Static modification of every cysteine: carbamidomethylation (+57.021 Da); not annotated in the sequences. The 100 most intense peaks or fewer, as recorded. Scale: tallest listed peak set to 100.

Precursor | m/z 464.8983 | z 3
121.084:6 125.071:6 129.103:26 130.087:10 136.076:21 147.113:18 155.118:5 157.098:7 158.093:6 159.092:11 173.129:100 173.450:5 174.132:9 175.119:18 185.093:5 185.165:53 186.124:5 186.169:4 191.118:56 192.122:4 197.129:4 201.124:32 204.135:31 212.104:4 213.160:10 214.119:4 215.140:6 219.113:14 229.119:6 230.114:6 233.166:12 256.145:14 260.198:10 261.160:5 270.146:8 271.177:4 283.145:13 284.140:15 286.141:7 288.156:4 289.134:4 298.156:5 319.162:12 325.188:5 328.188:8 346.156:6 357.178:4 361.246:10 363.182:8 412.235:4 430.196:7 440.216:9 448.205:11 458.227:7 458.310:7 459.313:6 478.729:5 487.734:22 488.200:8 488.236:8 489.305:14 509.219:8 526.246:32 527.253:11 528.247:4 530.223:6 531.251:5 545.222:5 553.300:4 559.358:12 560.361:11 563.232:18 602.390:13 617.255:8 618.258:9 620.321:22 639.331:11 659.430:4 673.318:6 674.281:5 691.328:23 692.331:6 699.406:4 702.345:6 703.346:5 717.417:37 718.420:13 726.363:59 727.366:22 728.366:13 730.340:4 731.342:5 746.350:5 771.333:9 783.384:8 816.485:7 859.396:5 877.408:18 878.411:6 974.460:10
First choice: AFLSPWKDEN(+0.98)GK
P(correct): 0.99
Modified residues: deamidation on N10
Molecular formula: C64H93N15O20
Calculated mass: 1391.6721 Da
Explained intensity: 30%
Bonds covered: 10 of 11
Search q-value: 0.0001
From protein: Anaerobic ribonucleoside-triphosphate reductase (nrdD, D5RA83)
Protein's organism: Fusobacterium nucleatum
Neutral mass: 1391.673 Da
Residues the ladder does not order: A1-F2
Explained peaks: 129.103 y1-H2O; 130.087 y1-NH3; 147.113 y1; 159.092 Imm-W; 186.124 y2-H2O; 191.118 a2; 192.122 a2 13C; 204.135 y2; 219.113 b2; 319.162 y3; 412.235 internal PWK; 430.196 y4-H2O; 448.205 y4; 478.729 y8-H2O++; 487.734 y8++; 488.200 internal KDEN(+0.98); 488.236 y8++ 13C; 531.251 y9++; 545.222 y5-H2O; 563.232 y5; 673.318 y6-H2O; 691.328 y6; 692.331 y6 13C; 771.333 internal PWKDEN(+0.98); 859.396 y7-H2O; 877.408 y7; 878.411 y7 13C; 974.460 y8

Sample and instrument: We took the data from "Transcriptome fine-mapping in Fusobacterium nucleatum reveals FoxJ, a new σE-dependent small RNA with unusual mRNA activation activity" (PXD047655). Sample: Fusobacterium nucleatum subsp. nucleatum ATCC 23726. Protease: trypsin. Setup: Orbitrap Fusion, HCD.